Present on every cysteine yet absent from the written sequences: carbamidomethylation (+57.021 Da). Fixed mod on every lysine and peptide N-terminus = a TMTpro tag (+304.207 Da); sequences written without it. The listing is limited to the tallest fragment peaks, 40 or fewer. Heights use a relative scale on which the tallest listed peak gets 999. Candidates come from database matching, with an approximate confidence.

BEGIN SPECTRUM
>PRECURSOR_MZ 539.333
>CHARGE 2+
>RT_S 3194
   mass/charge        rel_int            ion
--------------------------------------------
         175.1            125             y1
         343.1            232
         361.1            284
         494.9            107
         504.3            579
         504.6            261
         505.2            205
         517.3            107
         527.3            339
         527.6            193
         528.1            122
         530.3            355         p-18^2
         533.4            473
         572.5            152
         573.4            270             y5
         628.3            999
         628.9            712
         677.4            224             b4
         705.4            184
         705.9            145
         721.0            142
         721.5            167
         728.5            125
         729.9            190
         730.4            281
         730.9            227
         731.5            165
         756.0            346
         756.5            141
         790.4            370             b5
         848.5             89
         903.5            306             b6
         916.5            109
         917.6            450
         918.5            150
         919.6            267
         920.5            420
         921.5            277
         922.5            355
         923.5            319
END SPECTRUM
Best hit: AETAIIR
Assignment confidence: strong
Runners-up: n/a
Calculated monoisotopic mass: 1076.6514 Da | Explained intensity: 15% | From protein: Uncharacterized protein, similar to the N-terminal domain of Lon protease (KY5_2035, A0A291Q6E1) | Residues the ladder does not order: A1-E2, T3-A4

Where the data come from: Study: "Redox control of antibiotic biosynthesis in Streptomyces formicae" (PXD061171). The sample was obtained from Streptomyces formicae. Sample details: material: whole-cell biomass; medium: SFM agar; time: 5 days growth. The peptides come from proteins digested with trypsin. MS/MS on Orbitrap Eclipse, fragmentation by CID. Fragment m/z values are accurate only to about 0.5.